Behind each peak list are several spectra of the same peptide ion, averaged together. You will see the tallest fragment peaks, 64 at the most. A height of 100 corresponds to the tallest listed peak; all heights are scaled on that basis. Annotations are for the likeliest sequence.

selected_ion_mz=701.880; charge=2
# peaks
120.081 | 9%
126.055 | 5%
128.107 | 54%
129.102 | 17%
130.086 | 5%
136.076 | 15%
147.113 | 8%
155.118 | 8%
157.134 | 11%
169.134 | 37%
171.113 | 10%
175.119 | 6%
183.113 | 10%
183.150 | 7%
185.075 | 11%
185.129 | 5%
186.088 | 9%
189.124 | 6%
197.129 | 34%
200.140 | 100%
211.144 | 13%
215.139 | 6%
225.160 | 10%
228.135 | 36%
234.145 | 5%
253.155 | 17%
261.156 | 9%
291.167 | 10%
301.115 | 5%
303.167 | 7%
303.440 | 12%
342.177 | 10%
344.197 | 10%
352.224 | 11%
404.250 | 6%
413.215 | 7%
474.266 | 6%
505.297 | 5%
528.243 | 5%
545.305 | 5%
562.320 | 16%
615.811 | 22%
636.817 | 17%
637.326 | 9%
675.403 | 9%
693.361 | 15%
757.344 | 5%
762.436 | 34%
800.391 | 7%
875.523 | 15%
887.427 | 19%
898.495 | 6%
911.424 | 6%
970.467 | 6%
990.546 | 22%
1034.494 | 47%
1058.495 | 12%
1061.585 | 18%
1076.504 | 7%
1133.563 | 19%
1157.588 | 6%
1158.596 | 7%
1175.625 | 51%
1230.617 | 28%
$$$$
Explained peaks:
200.140: a2
1175.625: y12
228.135: b2
197.129: TL-H2O internal
762.436: y8
990.546: y10
1061.585: y11
129.102: y1-H2O
562.320: y6
693.361: precursor-NH3(2+)
875.523: y9
342.177: b3
171.113: LG internal
291.167: y3
675.403: y7
186.088: NA internal
147.113: y1
1158.596: y12-NH3
413.215: b4
404.250: y4
215.139: TL internal
130.086: y1-NH3
301.115: NAD internal
528.243: b5
505.297: y5
Ranking:
* NINADISLGTLSGK - 99%
Modified residues: none | Molecular formula: C59H103N17O22 | Calculated monoisotopic mass: 1401.7464 Da | Intensity explained: 48% | Protein: Protease 7 (ompT, P09169) | Position in protein: 31-44 | Protein's organism: Escherichia coli | Residues whose order the peaks leave open: N1-I2, S12-G13

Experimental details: Species sampled: Escherichia coli. The fragmentation method was HCD.